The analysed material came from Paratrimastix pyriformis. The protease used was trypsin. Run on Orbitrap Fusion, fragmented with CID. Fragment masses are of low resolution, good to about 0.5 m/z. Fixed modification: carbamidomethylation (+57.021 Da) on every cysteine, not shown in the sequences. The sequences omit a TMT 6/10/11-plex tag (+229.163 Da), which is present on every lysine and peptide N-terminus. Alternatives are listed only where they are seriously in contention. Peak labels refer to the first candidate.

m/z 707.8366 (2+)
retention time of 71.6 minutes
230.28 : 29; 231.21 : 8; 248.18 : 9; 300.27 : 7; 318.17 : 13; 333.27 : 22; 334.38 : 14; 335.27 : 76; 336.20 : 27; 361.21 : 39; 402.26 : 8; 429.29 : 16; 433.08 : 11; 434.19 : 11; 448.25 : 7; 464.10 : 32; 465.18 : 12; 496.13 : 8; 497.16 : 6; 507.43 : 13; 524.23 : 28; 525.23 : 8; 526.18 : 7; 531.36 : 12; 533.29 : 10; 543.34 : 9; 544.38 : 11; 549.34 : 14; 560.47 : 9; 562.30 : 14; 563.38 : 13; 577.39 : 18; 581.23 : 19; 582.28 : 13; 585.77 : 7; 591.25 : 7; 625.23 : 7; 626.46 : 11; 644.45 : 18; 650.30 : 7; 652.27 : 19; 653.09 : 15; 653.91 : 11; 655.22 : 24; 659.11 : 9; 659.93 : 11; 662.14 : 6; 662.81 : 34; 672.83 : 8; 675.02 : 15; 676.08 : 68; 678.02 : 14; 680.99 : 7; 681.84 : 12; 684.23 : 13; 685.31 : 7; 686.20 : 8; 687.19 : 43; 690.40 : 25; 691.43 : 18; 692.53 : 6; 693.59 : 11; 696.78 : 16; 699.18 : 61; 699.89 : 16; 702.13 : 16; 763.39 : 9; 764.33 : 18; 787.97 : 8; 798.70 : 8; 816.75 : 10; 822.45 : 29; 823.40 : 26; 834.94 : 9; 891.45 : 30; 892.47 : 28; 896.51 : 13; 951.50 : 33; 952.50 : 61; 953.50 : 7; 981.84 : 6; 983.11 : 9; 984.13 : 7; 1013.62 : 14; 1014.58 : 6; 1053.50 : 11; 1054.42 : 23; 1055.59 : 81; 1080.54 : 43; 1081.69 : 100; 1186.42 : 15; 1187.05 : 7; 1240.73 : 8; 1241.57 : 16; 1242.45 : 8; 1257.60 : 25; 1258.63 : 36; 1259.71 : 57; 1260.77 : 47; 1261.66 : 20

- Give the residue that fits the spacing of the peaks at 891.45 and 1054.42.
  Between the peaks lies a gap of 162.97, matching tyrosine (Y), for which the residue mass is 163.06.

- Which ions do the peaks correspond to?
  y2-NH3 (318.17) | a1 (333.27) | y2 (335.27) | b1 (361.21) | y3 (464.10) | y3 13C (465.18) | b2 (524.23) | b2 13C (525.23) | b3 (581.23) | b4 (652.27) | p-H2O 2+ (699.18) | y6 (763.39) | b6 (822.45) | y8 (891.45) | b7 (951.50) | y9 (1054.42) | b8 (1080.54) | b9 (1240.73)

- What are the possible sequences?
  * MYGAGLEECR, 99%

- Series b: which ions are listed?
  b1, b2, b3, b4, b6, b7, b8 and b9.

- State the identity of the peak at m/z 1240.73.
  Peak at m/z 1240.73, assigned b9: the first 9 residues (MYGAGLEEC), charge 1+.

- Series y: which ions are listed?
  y2, y3, y6, y8 and y9.

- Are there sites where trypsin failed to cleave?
  There are none.